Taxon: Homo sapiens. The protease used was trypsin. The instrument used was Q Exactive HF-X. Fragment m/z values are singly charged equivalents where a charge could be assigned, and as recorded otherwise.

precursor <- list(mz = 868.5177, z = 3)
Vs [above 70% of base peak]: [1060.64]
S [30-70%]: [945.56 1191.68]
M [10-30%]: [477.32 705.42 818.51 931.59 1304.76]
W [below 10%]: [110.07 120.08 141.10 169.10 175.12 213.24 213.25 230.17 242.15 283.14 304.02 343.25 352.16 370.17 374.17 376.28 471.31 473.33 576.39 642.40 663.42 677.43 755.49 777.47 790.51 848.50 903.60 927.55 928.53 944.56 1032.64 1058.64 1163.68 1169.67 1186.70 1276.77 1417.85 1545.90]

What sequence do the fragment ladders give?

A neutral mass of 2602.531 Da follows from the precursor at m/z 868.5177 with charge 3+.

Beginning at water plus a proton (19.018), read the y ions from the C-terminus:
y1 376.28: +357.26 = K(+229.16)
y2 477.32: +101.04 = T
y3 576.39: +99.07 = V
y4 663.42: +87.03 = S
y5 777.47: +114.05 = N
y6 848.50: +71.03 = A
y7 945.56: +97.06 = P
y8 1058.64: +113.08 = L/I
y9 1186.70: +128.06 = Q
Beyond the last y ion, up to the whole peptide (MH+): 1416.84 = a gap, left open

From the N-terminus, the b series, with one proton (1.007) as its origin:
b1 343.25: +342.24 = L/I with the terminal +229.16
b2 471.31: +128.06 = Q
b4 705.42: +234.11 = a mass that would fit A + Y, or F + S, or H + P
b5 818.51: +113.09 = L/I
b6 931.59: +113.08 = L/I
b7 1060.64: +129.05 = E
b8 1191.68: +131.04 = M
b9 1304.76: +113.08 = L/I
b10 1417.85: +113.09 = L/I
b11 1545.90: +128.05 = Q

The steps fix (tmt)-LQ<gap 234.11>LLEMLLQLPANSVTK(tmt), where a mass stands for residues that they leave open. Read L as L or I.

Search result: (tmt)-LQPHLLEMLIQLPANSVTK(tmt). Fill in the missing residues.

The gap of 234.11 is PH, calculated 234.112.
Peptide mass: 2602.529 Da (calculated).

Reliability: firm, 99%
Fragment annotation: 110.07: imm(H) | 141.10: int(PA-CO) | 169.10: int(PA) | 230.17: cleaved tag | 242.15: int(IQ) | 283.14: int(PAN) | 343.25: b1 | 370.17: int(PANS) | 374.17: int(LEM) | 376.28: y1 | 471.31: b2 | 477.32: y2 | 576.39: y3 | 663.42: y4 | 677.43: a4 | 705.42: b4 | 777.47: y5 | 790.51: a5 | 818.51: b5 | 848.50: y6 | 903.60: a6 | 927.55: y7-H2O | 928.53: y7-NH3 | 931.59: b6 | 945.56: y7 | 1032.64: a7 | 1058.64: y8 | 1060.64: b7 | 1163.68: a8 | 1169.67: y9-NH3 | 1186.70: y9 | 1191.68: b8 | 1276.77: a9 | 1304.76: b9 | 1417.85: b10 | 1545.90: b11